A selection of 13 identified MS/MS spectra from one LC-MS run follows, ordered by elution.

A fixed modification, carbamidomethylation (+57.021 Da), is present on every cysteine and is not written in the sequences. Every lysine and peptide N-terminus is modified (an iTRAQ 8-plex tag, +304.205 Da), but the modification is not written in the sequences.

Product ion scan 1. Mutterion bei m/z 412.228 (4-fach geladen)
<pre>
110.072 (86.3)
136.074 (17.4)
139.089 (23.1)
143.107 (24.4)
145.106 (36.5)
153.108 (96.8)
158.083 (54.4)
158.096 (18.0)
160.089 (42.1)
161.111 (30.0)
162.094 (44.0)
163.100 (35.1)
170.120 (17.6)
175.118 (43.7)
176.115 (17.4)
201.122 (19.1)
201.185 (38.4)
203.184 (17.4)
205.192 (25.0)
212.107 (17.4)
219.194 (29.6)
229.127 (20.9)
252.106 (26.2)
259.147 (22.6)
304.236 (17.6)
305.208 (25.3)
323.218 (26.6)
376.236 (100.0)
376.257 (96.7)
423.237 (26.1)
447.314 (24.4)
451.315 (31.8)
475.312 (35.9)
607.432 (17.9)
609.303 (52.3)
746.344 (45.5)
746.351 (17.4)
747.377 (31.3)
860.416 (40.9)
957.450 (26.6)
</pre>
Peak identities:
m/z 175.12: y1
m/z 423.24: y3
m/z 609.30: y5
m/z 746.35: y6
m/z 860.42: y7
m/z 957.45: y8
m/z 376.26: b1
m/z 475.31: b2
m/z 110.07: imm. H
Best candidate: AVLTPNHGEFTR, probability 0.99
Theoretical neutral mass: 1644.8891 Da; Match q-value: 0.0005; Order not shown by the fragments: L3-T4, G8-E9, F10-T11

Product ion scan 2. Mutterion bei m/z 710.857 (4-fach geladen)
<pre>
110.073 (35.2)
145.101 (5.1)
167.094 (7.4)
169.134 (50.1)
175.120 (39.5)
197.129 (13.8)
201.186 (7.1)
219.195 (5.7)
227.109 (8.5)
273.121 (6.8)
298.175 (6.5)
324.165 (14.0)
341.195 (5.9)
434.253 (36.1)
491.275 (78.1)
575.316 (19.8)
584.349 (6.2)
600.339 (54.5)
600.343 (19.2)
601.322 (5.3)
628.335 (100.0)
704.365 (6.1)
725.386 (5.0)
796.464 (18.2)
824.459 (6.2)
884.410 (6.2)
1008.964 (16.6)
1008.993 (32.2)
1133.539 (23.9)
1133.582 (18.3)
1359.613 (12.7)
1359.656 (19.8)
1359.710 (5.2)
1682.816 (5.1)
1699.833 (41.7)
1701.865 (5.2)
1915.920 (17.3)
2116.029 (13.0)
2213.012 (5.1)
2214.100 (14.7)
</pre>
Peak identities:
m/z 175.12: y1
m/z 575.32: y5
m/z 704.37: y6
m/z 1133.54: y10
m/z 1359.66: y12
m/z 1699.83: y15
m/z 1915.92: y17
m/z 1008.99: y18(2+)
m/z 2116.03: y19
m/z 434.25: b1
m/z 491.28: b2
m/z 628.34: b3
m/z 725.39: b4
m/z 824.46: b5
m/z 273.12: y2-17
m/z 1682.82: y15-17
m/z 600.34: a3
m/z 796.46: a5
m/z 169.13: int(PV-28)
m/z 197.13: int(PV)
m/z 298.18: int(PVT)
m/z 341.20: int(PSR)
m/z 110.07: imm. H
Best candidate: EGHPVTSEPSRPEPANFEATLDR, probability 0.99
Theoretical neutral mass: 2839.4044 Da; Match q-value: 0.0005; Order not shown by the fragments: S7-E8, P9-R11, P12-E13, P14-F17, A19-D22

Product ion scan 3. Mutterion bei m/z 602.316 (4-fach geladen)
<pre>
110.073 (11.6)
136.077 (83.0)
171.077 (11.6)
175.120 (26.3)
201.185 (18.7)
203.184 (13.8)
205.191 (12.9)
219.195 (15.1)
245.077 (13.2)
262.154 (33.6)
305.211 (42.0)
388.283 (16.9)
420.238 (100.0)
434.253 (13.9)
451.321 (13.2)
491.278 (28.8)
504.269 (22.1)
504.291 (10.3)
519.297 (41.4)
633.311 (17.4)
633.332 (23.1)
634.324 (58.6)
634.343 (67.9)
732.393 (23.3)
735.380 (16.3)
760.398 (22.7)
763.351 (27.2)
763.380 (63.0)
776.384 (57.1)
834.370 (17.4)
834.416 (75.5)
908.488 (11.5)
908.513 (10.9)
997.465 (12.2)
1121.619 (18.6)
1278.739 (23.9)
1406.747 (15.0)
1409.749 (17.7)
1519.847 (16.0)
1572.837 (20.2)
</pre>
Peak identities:
m/z 175.12: y1
m/z 262.15: y2
m/z 504.27: y4
m/z 633.31: y5
m/z 732.39: y6
m/z 1278.74: y8
m/z 1409.75: y9
m/z 1572.84: y10
m/z 420.24: b1
m/z 634.34: b3
m/z 763.38: b4
m/z 834.42: b5
m/z 997.47: b6
m/z 735.38: a4
m/z 245.08: int(DE)
m/z 136.08: imm. Y
m/z 305.21: cleaved tag
Best candidate: DVDEAYMNKVELESR, probability 0.99
Theoretical neutral mass: 2405.2358 Da; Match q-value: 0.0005; Order not shown by the fragments: V2-D3, N8-K9, L12-E13

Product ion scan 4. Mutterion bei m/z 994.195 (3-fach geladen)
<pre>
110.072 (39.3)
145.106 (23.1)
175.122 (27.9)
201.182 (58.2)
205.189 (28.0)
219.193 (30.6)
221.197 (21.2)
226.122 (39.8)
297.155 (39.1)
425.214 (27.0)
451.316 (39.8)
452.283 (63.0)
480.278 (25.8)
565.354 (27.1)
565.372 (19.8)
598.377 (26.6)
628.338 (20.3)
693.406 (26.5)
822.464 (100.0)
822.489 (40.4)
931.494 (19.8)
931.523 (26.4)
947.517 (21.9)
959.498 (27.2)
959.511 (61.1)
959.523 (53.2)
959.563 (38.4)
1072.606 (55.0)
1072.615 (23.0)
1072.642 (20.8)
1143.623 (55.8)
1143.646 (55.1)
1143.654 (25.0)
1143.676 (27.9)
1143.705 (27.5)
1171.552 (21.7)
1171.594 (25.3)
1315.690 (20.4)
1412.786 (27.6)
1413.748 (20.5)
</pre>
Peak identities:
m/z 451.32: y1
m/z 598.38: y2
m/z 1171.59: y7
m/z 452.28: b1
m/z 565.37: b2
m/z 822.46: b4
m/z 959.52: b5
m/z 1072.61: b6
m/z 1143.65: b7
m/z 931.52: a5
m/z 297.16: int(APQ)
m/z 425.21: int(PQAQ)
m/z 110.07: imm. H
Best candidate: FLQEHLAPQAQEIDQSNEFK, probability 0.90
Theoretical neutral mass: 2979.5552 Da; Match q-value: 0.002; Order not shown by the fragments: Q3-E4, P8-I13, D14-E18

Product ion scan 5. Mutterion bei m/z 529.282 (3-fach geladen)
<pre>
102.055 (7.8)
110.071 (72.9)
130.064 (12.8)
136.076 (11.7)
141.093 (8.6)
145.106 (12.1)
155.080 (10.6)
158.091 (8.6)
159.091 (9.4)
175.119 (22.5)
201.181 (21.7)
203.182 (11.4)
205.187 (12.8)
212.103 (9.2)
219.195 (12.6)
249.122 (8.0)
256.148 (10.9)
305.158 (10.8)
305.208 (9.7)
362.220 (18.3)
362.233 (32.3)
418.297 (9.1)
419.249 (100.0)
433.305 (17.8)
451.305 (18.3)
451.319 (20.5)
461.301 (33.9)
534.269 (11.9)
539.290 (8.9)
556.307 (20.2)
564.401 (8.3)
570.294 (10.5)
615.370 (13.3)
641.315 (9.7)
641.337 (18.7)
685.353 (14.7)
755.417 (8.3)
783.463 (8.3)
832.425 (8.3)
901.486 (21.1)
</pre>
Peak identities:
m/z 175.12: y1
m/z 570.29: y4
m/z 641.34: y5
m/z 901.49: y7
m/z 419.25: b1
m/z 556.31: b2
m/z 685.35: b3
m/z 832.43: b4
m/z 158.09: y1-17
m/z 305.16: y2-17
m/z 539.29: b2-17
m/z 249.12: int(TF)
m/z 102.06: imm. E
m/z 110.07: imm. H
m/z 305.21: cleaved tag
Best candidate: NHEFIATFFR, probability 0.99
Theoretical neutral mass: 1584.8356 Da; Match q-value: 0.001; Order not shown by the fragments: T7-F9

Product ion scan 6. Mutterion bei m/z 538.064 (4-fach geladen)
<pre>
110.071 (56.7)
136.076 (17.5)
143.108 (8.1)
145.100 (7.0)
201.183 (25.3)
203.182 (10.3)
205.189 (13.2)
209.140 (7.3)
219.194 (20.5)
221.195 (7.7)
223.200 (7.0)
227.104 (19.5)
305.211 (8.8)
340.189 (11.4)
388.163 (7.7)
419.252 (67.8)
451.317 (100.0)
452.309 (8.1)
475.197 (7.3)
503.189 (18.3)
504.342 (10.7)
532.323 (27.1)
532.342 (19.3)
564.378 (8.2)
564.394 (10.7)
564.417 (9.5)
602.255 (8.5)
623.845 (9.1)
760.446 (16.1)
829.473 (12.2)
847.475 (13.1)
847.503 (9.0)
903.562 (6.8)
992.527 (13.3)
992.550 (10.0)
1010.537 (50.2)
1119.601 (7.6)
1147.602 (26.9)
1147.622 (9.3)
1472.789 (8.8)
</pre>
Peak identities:
m/z 451.32: y1
m/z 564.39: y2
m/z 419.25: b1
m/z 532.34: b2
m/z 760.45: b4
m/z 847.48: b5
m/z 1010.54: b6
m/z 1147.60: b7
m/z 623.85: b8(2+)
m/z 1472.79: b10
m/z 829.47: b5-18
m/z 992.53: b6-18
m/z 504.34: a2
m/z 1119.60: a7
m/z 388.16: int(SYH)
m/z 503.19: int(DSYH)
m/z 110.07: imm. H
m/z 136.08: imm. Y
m/z 305.21: cleaved tag
Best candidate: NLLDSYHVPELIK, probability 0.99
Theoretical neutral mass: 2148.2404 Da; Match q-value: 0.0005; Order not shown by the fragments: L3-D4, P9-E10

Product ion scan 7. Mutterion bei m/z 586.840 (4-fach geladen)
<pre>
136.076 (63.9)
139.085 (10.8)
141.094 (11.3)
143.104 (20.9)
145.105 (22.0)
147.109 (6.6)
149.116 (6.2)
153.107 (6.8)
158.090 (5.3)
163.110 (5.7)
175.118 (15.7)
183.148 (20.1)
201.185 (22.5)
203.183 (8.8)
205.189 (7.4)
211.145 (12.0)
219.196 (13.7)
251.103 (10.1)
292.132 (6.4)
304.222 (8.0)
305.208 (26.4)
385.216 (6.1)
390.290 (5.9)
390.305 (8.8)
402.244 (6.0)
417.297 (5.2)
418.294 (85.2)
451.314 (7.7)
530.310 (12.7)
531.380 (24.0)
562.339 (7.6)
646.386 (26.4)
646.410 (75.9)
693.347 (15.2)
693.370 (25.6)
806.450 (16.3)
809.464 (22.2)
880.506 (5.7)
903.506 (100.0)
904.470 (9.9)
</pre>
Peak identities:
m/z 175.12: y1
m/z 402.24: y3
m/z 530.31: y4
m/z 693.37: y5
m/z 806.45: y6
m/z 903.51: y7
m/z 418.29: b1
m/z 531.38: b2
m/z 646.41: b3
m/z 809.46: b4
m/z 880.51: b5
m/z 158.09: y1-17
m/z 385.22: y3-17
m/z 390.31: a1
m/z 183.15: int(PL-28)
m/z 211.15: int(PL)
m/z 136.08: imm. Y
Best candidate: LLDYAEKPLYQNLR, probability 0.99
Theoretical neutral mass: 2343.3412 Da; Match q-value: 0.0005; Order not shown by the fragments: E6-K7, N12-L13

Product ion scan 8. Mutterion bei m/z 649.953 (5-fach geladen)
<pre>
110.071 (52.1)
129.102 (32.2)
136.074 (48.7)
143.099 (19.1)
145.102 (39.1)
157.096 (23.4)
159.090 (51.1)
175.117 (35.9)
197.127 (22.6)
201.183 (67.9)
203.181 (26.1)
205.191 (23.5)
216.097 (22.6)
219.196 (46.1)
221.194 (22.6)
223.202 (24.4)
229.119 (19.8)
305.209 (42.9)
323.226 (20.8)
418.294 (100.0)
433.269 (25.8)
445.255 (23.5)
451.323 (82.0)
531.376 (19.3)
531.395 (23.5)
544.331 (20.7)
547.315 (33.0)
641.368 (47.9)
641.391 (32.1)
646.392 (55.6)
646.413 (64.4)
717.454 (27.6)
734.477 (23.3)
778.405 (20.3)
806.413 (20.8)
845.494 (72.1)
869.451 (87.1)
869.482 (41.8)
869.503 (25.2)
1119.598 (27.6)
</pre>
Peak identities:
m/z 175.12: y1
m/z 445.26: y4
m/z 641.37: y6
m/z 869.45: y8
m/z 1119.60: y10
m/z 418.29: b1
m/z 531.38: b2
m/z 646.41: b3
m/z 717.45: b4
m/z 845.49: b5
m/z 129.10: int(GV-28)
m/z 157.10: int(GV)
m/z 197.13: int(PV)
m/z 216.10: int(TGG)
m/z 110.07: imm. H
m/z 136.07: imm. Y
m/z 305.21: cleaved tag
Best candidate: LLDAQLATGGVIDPTGHYHLPMPVAAQR, probability 0.90
Theoretical neutral mass: 3244.7334 Da; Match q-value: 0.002; Order not shown by the fragments: L6-Y18, H19-L20, P21-M22, P23-V24, A25-Q27

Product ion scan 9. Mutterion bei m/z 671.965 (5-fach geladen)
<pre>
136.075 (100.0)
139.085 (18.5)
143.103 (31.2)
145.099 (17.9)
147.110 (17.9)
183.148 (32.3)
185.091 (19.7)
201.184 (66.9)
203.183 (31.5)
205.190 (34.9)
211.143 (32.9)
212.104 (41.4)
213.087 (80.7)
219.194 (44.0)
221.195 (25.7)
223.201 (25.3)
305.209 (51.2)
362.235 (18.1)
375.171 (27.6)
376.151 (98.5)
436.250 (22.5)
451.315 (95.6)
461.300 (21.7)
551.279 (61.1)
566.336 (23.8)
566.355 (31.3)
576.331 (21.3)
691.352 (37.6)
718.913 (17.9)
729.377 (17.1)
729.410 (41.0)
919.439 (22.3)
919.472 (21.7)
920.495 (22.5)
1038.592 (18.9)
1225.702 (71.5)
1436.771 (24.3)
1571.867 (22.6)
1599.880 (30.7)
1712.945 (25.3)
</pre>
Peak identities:
m/z 451.32: y1
m/z 566.34: y2
m/z 729.41: y3
m/z 436.25: b1
m/z 551.28: b2
m/z 1225.70: b5
m/z 718.91: b7(2+)
m/z 1599.88: b8
m/z 1712.95: b9
m/z 576.33: y7-18(2+)
m/z 1571.87: a8
m/z 376.15: int(PDY)
m/z 136.08: imm. Y
m/z 305.21: cleaved tag
Best candidate: MDLEKPNYIVPDYMPLVYDK, probability 0.90
Theoretical neutral mass: 3354.8012 Da; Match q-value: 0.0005; Order not shown by the fragments: L3-K5, P6-N7, V10-V17

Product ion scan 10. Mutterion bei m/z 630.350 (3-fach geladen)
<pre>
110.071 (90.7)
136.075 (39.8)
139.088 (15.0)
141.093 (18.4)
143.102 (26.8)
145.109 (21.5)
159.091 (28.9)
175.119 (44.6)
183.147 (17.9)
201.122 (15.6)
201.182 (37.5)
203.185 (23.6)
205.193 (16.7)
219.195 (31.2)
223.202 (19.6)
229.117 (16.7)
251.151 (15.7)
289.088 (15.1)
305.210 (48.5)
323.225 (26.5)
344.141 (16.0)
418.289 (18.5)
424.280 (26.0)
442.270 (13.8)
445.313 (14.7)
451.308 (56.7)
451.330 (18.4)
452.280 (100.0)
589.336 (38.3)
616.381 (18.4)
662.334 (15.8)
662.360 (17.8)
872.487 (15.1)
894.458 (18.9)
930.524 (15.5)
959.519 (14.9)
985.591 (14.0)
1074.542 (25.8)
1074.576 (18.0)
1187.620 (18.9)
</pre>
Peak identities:
m/z 175.12: y1
m/z 616.38: y5
m/z 959.52: y8
m/z 1074.54: y9
m/z 1187.62: y10
m/z 452.28: b1
m/z 589.34: b2
m/z 930.52: b5
m/z 424.28: a1
m/z 110.07: imm. H
m/z 305.21: cleaved tag
Best candidate: FHLLDIDDLQSIR, probability 0.99
Theoretical neutral mass: 1888.0361 Da; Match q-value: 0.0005; Order not shown by the fragments: I6-D8, L9-I12

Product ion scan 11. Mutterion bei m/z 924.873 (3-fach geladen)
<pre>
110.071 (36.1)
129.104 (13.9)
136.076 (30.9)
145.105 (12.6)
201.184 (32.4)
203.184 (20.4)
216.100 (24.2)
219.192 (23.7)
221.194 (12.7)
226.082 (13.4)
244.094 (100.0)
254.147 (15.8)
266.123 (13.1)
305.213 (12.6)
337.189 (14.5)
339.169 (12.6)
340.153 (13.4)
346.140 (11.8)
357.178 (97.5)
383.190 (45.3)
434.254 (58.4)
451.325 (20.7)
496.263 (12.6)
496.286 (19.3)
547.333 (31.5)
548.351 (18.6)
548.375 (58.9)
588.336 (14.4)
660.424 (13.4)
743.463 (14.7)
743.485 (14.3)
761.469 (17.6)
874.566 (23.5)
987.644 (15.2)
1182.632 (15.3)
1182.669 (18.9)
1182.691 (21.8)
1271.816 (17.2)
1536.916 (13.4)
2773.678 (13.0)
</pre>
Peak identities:
m/z 451.33: y1
m/z 548.38: y2
m/z 434.25: b1
m/z 547.33: b2
m/z 660.42: b3
m/z 761.47: b4
m/z 874.57: b5
m/z 987.64: b6
m/z 1536.92: b11
m/z 743.46: b4-18
m/z 357.18: int(QDI)
m/z 110.07: imm. H
m/z 305.21: cleaved tag
Best candidate: EILTLLQGVHQGAGFQDIPK, probability 0.90
Theoretical neutral mass: 2771.5795 Da; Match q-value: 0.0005; Order not shown by the fragments: Q7-Q11, G12-I18

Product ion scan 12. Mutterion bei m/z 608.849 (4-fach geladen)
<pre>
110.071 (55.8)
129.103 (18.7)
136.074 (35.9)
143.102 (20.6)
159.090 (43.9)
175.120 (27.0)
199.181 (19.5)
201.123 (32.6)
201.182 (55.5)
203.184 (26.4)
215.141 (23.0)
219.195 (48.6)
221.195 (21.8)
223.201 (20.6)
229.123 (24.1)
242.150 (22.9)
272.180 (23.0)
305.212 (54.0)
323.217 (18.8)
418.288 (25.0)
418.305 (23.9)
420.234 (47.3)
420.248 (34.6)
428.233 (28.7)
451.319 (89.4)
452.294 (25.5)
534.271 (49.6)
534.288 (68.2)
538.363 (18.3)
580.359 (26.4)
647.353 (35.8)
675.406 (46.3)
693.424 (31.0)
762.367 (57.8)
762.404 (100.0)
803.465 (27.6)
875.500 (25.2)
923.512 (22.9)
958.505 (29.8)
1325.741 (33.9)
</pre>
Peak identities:
m/z 451.32: y1
m/z 675.41: y3
m/z 803.47: y4
m/z 420.23: b1
m/z 534.29: b2
m/z 762.40: b4
m/z 1325.74: y8-18
m/z 958.51: b6-18
m/z 110.07: imm. H
m/z 159.09: imm. W
m/z 305.21: cleaved tag
Best candidate: DNIDITLQWLIQHSK, probability 0.90
Theoretical neutral mass: 2431.3685 Da; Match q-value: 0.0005; Order not shown by the fragments: I3-D4, I5-I11, H13-S14

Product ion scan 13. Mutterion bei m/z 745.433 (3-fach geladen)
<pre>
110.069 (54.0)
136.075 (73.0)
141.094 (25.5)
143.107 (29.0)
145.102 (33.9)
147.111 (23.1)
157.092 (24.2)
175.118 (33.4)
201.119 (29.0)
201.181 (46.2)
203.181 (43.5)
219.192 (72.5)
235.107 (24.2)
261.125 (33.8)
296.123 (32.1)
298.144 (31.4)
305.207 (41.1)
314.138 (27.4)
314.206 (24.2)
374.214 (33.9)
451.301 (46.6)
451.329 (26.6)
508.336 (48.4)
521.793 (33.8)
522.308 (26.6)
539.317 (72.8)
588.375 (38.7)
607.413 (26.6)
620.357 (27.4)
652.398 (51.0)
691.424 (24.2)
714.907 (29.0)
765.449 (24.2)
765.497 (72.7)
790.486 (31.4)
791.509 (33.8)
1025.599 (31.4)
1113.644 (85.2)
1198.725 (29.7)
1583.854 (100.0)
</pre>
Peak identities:
m/z 588.38: y2
m/z 539.32: b2
m/z 652.40: b3
m/z 1025.60: b6
m/z 110.07: imm. H
m/z 136.08: imm. Y
Best candidate: YALLPYLYTLMHK, probability 0.90
Theoretical neutral mass: 2233.2794 Da; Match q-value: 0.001; Order not shown by the fragments: Y1-A2, L4-Y6, L7-M11, H12-K13

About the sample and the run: Taxonomy: Felis catus. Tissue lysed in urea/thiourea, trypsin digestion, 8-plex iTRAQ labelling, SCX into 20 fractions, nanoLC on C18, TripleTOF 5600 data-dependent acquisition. Experimental condition: time: 7 days post-infection. The proteins underwent trypsin digestion. The measurements were made on TripleTOF 5600.